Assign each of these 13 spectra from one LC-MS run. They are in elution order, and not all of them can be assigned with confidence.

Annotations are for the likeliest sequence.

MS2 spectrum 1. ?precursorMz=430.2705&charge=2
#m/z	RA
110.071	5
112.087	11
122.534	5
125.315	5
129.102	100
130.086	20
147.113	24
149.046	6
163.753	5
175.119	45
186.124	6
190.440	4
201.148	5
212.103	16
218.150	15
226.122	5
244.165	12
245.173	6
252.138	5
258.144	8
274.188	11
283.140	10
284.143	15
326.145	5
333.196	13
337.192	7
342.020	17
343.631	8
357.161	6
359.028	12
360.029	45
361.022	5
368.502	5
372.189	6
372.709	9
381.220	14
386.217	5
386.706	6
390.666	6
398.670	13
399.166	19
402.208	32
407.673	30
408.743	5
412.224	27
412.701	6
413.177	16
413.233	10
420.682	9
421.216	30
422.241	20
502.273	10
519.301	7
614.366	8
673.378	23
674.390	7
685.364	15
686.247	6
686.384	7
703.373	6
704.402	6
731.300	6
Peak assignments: none
Peptide: not identified

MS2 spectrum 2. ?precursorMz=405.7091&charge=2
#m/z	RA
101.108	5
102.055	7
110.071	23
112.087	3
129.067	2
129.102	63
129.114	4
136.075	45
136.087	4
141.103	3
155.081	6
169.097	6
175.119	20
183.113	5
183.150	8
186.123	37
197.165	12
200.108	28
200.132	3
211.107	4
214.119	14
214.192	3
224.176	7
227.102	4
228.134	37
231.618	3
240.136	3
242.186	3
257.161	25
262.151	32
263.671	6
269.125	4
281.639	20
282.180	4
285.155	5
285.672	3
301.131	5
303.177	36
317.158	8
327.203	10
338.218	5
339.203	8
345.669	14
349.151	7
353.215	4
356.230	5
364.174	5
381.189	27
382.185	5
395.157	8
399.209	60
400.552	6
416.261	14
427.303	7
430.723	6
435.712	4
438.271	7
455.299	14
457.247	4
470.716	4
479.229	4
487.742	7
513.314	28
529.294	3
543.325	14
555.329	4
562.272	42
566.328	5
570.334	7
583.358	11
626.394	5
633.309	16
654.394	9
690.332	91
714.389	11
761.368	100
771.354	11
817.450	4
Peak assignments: none
Peptide: not identified
Several fragments fit a peptide of similar m/z: KLNVAGAYHSR (3+), giving 175.119 -> y1, 242.186 -> b2, 262.151 -> y2, 356.230 -> b3, 399.209 -> y3, 455.299 -> b4, 562.272 -> y4, 583.358 -> b6, 633.309 -> y5, 654.394 -> b7, 690.332 -> y6, 761.368 -> y7

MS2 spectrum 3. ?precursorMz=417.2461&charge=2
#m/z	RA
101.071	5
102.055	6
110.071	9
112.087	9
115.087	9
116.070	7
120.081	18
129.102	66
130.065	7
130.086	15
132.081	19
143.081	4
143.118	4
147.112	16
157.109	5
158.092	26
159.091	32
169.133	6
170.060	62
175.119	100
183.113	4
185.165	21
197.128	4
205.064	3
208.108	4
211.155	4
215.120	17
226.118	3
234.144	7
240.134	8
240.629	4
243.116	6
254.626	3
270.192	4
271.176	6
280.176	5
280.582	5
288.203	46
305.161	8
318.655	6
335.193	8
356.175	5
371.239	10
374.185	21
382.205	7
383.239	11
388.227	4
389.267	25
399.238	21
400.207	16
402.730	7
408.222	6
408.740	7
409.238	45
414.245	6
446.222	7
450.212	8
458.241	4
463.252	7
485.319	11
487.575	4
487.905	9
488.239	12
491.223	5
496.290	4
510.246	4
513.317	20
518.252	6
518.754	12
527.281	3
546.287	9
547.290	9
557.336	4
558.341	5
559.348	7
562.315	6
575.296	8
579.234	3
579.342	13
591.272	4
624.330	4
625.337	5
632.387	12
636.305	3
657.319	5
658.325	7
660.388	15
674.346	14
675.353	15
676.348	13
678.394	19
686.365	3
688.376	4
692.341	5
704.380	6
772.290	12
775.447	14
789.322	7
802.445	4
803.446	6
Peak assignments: none
Peptide: unassigned

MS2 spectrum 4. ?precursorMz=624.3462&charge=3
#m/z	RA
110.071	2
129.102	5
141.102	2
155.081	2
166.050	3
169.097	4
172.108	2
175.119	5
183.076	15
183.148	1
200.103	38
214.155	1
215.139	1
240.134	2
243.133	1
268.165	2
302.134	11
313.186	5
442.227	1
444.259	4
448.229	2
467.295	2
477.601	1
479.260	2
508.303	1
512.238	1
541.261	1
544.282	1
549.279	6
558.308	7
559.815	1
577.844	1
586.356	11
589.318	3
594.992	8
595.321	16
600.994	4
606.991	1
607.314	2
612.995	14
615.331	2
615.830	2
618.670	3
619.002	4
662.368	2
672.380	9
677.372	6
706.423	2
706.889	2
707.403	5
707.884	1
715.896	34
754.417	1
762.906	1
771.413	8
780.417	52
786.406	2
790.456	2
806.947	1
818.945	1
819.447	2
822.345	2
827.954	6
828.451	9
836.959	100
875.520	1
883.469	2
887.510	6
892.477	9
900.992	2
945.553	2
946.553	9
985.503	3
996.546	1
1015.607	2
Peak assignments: none
Peptide: unidentified

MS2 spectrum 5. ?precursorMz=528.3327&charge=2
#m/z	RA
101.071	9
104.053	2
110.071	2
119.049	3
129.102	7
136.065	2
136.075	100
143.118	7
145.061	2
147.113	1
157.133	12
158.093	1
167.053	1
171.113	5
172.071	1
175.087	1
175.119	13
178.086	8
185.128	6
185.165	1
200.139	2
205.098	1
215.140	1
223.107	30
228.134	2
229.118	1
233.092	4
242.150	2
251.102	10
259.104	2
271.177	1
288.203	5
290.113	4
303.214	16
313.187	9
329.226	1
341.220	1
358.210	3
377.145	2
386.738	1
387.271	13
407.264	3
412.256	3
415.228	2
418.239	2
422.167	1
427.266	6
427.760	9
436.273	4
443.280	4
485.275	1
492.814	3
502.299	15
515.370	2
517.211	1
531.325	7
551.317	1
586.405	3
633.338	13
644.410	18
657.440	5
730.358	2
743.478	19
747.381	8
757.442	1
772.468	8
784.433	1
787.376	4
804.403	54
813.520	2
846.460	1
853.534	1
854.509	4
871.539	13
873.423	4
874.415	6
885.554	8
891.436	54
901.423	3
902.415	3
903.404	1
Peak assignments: 101.071 -> Imm-Q, 157.133 -> a2, 158.093 -> y1-NH3, 175.119 -> y1, 185.128 -> b2, 303.214 -> y2, 313.187 -> b3, 341.220 -> LQV internal, 412.256 -> b4, 418.239 -> y3, 427.266 -> y7-H2O++, 427.760 -> y7-NH3++, 436.273 -> y7++, 492.814 -> y8++, 531.325 -> y4, 644.410 -> y5, 743.478 -> y6, 853.534 -> y7-H2O, 854.509 -> y7-NH3, 871.539 -> y7
Peptide: ALQVILDKR
Confidence: very high
Probable co-eluting peptide: YSGNMDVIR (2+), giving 251.102 -> b2, 288.203 -> y2, 387.271 -> y3, 422.167 -> b4, 502.299 -> y4, 633.338 -> y5, 747.381 -> y6, 804.403 -> y7, 891.436 -> y8

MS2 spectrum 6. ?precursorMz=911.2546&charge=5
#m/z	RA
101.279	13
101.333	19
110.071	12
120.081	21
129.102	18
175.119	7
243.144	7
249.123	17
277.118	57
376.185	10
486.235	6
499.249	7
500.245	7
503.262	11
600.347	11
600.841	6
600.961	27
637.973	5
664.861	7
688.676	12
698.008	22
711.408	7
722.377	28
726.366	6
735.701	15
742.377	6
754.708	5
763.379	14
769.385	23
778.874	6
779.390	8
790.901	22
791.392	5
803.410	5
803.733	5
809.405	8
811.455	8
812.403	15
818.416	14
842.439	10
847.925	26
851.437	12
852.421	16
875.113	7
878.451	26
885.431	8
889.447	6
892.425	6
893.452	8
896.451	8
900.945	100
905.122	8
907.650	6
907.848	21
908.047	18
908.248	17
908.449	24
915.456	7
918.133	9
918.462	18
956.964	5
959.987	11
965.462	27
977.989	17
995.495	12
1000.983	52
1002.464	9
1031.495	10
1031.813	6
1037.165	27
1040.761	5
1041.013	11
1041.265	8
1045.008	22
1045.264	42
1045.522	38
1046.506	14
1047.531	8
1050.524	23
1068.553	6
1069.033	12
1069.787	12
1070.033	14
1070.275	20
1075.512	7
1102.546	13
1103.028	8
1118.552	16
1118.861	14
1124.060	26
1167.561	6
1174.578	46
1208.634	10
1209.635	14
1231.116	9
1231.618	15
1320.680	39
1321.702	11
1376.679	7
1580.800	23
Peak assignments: none
Peptide: not identified

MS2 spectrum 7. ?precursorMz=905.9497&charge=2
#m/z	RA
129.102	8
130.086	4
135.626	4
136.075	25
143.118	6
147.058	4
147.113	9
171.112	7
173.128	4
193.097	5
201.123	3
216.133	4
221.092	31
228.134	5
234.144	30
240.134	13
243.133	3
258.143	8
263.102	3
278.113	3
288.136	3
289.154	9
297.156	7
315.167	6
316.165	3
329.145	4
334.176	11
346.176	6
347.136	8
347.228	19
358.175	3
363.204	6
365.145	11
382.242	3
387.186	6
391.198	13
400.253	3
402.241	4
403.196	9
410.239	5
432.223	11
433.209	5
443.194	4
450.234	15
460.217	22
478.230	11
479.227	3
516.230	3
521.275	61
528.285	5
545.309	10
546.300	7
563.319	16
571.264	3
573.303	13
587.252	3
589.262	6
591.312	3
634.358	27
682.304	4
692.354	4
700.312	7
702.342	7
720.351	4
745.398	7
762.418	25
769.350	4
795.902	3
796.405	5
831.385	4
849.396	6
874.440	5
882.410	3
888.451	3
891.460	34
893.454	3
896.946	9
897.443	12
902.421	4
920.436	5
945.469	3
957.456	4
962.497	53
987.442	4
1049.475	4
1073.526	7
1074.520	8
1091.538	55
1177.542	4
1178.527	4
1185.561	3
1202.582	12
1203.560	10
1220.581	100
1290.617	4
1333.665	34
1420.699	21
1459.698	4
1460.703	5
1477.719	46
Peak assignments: none
Peptide: none found

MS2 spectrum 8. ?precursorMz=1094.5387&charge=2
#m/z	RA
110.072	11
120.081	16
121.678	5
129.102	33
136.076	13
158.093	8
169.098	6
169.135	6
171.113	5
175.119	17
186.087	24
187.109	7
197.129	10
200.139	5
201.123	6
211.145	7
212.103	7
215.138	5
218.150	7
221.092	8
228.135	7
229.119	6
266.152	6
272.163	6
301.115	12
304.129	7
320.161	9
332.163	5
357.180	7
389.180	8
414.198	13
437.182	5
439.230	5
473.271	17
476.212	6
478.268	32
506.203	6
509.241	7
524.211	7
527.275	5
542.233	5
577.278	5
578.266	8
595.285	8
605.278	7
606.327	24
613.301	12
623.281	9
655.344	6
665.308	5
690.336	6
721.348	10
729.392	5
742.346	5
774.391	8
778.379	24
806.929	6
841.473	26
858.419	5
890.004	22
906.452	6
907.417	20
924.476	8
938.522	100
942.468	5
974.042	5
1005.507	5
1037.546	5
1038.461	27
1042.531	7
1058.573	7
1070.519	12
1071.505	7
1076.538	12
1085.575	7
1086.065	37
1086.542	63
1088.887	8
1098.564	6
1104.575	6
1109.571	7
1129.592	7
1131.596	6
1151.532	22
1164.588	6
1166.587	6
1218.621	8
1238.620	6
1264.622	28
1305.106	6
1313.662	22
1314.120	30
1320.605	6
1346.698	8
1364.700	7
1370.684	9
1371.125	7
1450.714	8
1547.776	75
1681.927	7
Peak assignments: 120.081 -> Imm-F, 129.102 -> y1-H2O, 136.076 -> Imm-Y, 200.139 -> y2-H2O, 201.123 -> y2-NH3, 218.150 -> y2, 221.092 -> b2, 320.161 -> b3, 389.180 -> b4-H2O, 476.212 -> b5-H2O, 478.268 -> y4, 606.327 -> y6, 623.281 -> b6-H2O
Peptide: YGVSSFPSVLLMEGNGAPYAK with an M+1 precursor
Confidence: moderate

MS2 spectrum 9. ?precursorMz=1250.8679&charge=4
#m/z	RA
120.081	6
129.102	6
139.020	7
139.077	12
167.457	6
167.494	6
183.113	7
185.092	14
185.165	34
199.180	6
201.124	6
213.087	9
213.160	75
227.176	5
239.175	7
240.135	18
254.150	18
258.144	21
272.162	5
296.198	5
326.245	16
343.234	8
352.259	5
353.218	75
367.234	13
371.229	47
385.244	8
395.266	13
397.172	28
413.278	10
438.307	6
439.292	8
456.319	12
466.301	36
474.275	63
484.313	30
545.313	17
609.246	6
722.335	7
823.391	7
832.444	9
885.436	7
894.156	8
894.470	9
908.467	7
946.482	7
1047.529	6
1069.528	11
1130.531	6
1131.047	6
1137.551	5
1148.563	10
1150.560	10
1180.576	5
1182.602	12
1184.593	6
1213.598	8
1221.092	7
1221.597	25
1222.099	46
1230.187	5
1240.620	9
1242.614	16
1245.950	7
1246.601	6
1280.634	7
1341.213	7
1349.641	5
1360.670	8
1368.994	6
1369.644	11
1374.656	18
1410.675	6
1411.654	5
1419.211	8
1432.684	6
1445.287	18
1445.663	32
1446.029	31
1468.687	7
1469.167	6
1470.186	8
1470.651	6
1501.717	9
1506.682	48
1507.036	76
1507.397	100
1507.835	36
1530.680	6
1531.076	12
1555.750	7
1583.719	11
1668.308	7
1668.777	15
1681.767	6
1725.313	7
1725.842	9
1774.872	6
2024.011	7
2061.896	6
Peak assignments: none
Peptide: no peptide assigned

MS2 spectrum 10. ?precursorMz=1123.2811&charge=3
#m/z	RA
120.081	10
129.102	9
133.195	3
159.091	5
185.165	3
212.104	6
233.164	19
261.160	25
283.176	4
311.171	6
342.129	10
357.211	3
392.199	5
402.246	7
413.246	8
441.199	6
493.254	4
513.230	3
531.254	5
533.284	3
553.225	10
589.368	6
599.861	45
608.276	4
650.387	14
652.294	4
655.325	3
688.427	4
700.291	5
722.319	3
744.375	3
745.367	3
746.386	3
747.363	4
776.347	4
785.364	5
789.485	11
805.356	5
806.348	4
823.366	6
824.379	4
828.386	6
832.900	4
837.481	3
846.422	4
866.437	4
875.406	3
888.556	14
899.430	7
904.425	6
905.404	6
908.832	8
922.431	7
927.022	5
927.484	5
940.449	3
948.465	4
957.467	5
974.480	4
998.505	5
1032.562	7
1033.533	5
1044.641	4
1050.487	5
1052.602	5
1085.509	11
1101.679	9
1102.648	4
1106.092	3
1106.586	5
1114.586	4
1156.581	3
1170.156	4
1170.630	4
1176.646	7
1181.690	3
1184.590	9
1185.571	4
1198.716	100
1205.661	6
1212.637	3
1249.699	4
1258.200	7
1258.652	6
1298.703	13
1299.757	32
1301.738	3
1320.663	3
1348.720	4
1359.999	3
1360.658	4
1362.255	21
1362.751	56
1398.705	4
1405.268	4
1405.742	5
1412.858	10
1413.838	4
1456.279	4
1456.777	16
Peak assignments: none
Peptide: no confident match

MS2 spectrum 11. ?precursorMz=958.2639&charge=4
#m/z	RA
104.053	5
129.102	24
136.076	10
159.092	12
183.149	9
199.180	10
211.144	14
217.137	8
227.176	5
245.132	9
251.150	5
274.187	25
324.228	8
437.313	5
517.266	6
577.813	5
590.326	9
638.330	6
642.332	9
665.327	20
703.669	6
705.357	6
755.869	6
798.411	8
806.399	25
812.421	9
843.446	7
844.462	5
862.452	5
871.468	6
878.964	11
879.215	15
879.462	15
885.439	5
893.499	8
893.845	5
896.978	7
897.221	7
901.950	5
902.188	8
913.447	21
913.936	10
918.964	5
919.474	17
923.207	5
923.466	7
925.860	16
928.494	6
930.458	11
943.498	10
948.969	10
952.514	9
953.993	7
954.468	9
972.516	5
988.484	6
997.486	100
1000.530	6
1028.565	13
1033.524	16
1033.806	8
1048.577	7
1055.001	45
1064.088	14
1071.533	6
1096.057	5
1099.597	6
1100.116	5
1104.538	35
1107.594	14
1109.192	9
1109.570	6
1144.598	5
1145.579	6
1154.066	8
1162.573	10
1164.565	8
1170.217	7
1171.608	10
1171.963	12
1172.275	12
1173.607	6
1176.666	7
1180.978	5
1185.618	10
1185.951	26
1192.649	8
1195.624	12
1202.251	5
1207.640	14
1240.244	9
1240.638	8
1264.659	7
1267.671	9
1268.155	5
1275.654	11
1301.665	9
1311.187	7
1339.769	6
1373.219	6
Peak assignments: none
Peptide: unknown

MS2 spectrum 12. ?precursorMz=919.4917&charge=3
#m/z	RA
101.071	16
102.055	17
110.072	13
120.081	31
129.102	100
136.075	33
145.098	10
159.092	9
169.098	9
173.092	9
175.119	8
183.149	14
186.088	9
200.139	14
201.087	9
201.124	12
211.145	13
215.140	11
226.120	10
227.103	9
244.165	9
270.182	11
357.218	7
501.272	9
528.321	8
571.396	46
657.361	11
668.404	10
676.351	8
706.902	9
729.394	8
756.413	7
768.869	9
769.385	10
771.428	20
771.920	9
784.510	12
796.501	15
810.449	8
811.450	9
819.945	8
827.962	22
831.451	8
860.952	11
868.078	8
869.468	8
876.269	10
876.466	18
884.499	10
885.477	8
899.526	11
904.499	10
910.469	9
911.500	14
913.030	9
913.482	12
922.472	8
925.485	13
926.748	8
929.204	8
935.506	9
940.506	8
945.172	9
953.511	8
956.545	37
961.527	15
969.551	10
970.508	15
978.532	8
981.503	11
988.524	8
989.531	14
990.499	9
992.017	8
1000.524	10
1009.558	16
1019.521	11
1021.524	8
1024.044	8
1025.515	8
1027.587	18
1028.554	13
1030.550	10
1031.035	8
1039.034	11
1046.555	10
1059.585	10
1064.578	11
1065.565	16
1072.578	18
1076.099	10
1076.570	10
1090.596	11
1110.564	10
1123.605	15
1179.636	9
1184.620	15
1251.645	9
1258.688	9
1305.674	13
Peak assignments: none
Peptide: no reliable match

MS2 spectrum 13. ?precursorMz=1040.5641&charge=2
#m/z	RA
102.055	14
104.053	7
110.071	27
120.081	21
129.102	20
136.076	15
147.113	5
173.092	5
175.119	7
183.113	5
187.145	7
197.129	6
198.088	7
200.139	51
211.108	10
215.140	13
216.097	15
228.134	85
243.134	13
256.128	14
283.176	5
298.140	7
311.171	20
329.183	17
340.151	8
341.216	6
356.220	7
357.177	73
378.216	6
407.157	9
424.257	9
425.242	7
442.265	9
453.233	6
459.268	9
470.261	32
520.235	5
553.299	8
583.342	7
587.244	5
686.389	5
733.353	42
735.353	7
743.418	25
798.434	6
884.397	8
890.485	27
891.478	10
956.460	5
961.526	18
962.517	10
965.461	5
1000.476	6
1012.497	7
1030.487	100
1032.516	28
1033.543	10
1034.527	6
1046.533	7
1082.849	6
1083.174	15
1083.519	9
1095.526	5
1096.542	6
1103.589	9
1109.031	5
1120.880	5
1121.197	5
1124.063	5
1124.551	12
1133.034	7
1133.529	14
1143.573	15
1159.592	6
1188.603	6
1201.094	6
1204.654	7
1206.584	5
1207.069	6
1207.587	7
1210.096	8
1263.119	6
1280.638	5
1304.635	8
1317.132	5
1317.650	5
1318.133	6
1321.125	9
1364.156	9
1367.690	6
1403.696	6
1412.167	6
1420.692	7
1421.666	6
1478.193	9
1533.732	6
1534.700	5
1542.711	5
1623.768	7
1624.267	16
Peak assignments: none
Peptide: no reliable match
Several fragments fit a peptide of similar m/z: NLELLNTIYQDISDLFHQAGIEDFSHLPAEPEECKK (4+), giving 147.113 -> y1, 228.134 -> b2, 357.177 -> b3, 378.216 -> y3, 470.261 -> b4, 583.342 -> b5, 733.353 -> y6, 798.434 -> b7, 1030.487 -> y9, 1143.573 -> y10, 1280.638 -> y11

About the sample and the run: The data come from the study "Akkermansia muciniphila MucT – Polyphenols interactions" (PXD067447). The sample was prepared from Akkermansia muciniphila ATCC BAA-835. Sample details: strain: MucT (ATCC BAA-835); material: cells; medium: basal medium; treatment: vehicle control; time: 21 h. enzyme=trypsin. Instrument: Orbitrap Exploris 480; fragmentation: HCD.